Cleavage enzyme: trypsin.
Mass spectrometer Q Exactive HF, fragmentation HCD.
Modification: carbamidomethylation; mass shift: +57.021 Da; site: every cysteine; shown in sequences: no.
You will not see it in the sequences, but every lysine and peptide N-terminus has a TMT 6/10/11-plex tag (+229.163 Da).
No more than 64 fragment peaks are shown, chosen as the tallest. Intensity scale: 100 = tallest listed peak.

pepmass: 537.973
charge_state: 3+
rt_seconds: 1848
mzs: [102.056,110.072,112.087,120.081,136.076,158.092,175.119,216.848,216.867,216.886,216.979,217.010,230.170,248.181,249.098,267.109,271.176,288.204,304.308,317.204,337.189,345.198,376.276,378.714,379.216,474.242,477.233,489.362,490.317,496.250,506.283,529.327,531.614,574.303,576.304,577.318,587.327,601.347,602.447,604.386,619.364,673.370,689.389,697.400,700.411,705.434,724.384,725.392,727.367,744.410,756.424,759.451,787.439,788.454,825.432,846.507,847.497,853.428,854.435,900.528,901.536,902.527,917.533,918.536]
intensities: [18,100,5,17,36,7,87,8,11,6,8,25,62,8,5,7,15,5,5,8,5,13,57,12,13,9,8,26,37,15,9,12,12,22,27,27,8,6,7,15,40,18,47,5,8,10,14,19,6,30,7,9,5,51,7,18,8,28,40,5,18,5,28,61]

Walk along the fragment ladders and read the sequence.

Precursor m/z 537.973, charge 3+, neutral mass 1610.897 Da.

The y ladder begins at 19.018 (water plus a proton) and is read from the C-terminus:
y1 376.276: +357.258 = K(+229.16)
y2 489.362: +113.086 = L/I
y3 604.386: +115.024 = D
y4 705.434: +101.048 = T
The gap from the last y ion to the whole peptide (MH+) is 906.47, which corresponds to an unread stretch

b ions: N-terminus first, starting mass one proton (1.007):
b1 317.204: +316.197 = S with the terminal +229.16
b3 574.303: +257.099 = a mass that would fit A + W, or C(+57.02) + P, or E + Q
b4 673.370: +99.067 = V
b5 744.410: +71.040 = A

Across the two ladders, b 744.410 to the complement of y 705.434: 163.07 = Y

Sequence with mass gaps: S<gap 257.099>VAYTDLK. L = Leu or Ile.

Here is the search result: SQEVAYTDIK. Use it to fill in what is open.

257.099 Da is QE, whose residues add up to 257.101.
Total: 1610.892 Da calculated, 1610.897 Da from the precursor.

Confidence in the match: secure
Annotated peaks:
imm(E): 102.056
imm(Y): 136.076
cleaved tag: 230.170
b1: 317.204
y1: 376.276
y2: 489.362
b3: 574.303
y3: 604.386
b4: 673.370
y4: 705.434
b5: 744.410
Probably co-isolated: FEAFEHENK (3+, m/z 536.95): y2 490.317, b2 506.283, b3 577.318, y3 619.364, b4 724.384, y4 756.424, b5 853.428